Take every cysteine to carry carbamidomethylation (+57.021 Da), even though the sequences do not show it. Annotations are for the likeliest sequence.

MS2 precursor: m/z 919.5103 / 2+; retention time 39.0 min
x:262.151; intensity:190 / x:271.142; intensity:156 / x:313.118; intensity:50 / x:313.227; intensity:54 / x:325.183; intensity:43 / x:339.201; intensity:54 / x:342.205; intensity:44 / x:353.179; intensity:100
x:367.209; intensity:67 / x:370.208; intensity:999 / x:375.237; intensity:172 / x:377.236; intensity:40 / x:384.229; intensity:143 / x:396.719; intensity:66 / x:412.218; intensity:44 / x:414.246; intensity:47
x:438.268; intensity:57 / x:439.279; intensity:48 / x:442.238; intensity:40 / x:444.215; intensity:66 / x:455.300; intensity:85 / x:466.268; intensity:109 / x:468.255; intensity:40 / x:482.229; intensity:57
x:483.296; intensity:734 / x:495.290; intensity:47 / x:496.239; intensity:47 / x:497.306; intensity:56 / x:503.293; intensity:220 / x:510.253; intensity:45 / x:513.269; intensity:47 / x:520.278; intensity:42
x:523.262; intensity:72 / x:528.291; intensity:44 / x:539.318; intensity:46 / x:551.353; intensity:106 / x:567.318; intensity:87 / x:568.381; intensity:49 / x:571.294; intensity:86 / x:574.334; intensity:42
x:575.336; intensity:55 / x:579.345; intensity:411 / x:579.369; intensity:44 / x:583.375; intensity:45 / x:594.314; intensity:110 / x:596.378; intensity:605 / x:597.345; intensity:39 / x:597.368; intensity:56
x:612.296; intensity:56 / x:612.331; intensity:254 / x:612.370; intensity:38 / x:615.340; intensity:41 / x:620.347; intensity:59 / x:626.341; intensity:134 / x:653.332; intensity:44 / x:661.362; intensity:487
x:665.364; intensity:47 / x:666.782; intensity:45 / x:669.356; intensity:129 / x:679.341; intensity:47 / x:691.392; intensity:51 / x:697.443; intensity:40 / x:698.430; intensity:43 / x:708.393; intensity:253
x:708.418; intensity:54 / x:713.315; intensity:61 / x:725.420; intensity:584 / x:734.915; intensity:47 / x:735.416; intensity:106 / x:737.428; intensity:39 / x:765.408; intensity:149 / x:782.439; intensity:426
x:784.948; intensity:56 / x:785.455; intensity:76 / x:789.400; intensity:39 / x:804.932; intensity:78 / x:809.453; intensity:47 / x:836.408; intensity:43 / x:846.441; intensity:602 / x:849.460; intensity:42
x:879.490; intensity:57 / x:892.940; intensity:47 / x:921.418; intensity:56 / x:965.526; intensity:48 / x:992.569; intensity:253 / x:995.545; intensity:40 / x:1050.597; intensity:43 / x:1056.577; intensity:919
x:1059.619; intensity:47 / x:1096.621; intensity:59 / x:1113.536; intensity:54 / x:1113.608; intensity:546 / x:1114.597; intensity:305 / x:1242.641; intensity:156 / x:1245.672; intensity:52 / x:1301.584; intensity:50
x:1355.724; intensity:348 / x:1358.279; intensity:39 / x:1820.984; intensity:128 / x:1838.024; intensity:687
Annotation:
y2+ 262.151
y3+ 375.237
y4+ 503.293
y5+ 574.334
y6+ 661.362
y8+ 846.441
y10+ 1056.577
y11+ 1113.608
y12+ 1242.641
y13+ 1355.724
y14++ 734.915
b3+ 271.142
b4+ 370.208
b5+ 483.296
b6+ 596.378
b7+ 725.420
b8+ 782.439
b9+ 879.490
b10+ 992.569
y10-NH3++ 520.278
y13-H2O++ 669.356
b4-NH3+ 353.179
b5-NH3+ 466.268
b6-NH3+ 579.345
b7-NH3+ 708.393
b8-NH3+ 765.408
a5+ 455.300
a6+ 568.381
precursor+ 1838.024
Proposed sequence: GNVVILEGPIGQSAQISR
Confidence in the match: secure, 99%
Also possible: none close
Modifications: none | Molecular formula: C79H136N24O26 | Monoisotopic mass: 1837.0058 Da | Mass error: +0.2 ppm | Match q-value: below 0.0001 | From protein: Sugar-binding transcriptional regulator, LacI family (BruAb1_1618, Q57BP6) | Order taken from the database: G1-V3, G11-Q12, S17-R18

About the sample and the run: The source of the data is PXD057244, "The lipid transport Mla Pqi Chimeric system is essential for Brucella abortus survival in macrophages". Species sampled: Brucella abortus. Sample details: material: cell lysate; extract: Strep-tag affinity pull-down of MpcA (MagStrep XT beads). Proteins were digested with trypsin. Data were collected on timsTOF Pro.